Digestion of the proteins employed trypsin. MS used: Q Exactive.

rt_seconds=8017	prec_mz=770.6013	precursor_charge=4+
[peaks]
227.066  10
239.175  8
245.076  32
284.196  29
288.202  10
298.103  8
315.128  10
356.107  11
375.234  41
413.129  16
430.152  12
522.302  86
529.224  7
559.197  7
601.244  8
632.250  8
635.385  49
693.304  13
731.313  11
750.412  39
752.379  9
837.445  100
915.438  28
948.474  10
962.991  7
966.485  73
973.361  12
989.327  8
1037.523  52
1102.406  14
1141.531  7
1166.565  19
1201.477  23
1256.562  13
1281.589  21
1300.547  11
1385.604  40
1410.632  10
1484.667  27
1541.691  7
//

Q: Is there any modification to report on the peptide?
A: No.

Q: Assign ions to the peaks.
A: 288.202 (y2), 375.234 (y3), 522.302 (y4), 635.385 (y5), 750.412 (y6), 837.445 (y7), 966.485 (y8), 1037.523 (y9), 1166.565 (y10), 1281.589 (y11), 1410.632 (y12), 284.196 (b3), 752.379 (b7), 915.438 (b8), 1141.531 (b10), 1256.562 (b11), 1385.604 (b12), 693.304 (b12^2+), 1484.667 (b13), 1541.691 (b14), 948.474 (y8-H2O), 227.066 (internal ED-H2O), 245.076 (internal ED), 315.128 (internal GQE), 430.152 (internal GQED)

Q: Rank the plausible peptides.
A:
#1 ALVLDCHYPEDEVGQEDEAESDIFSIR: secure, 99%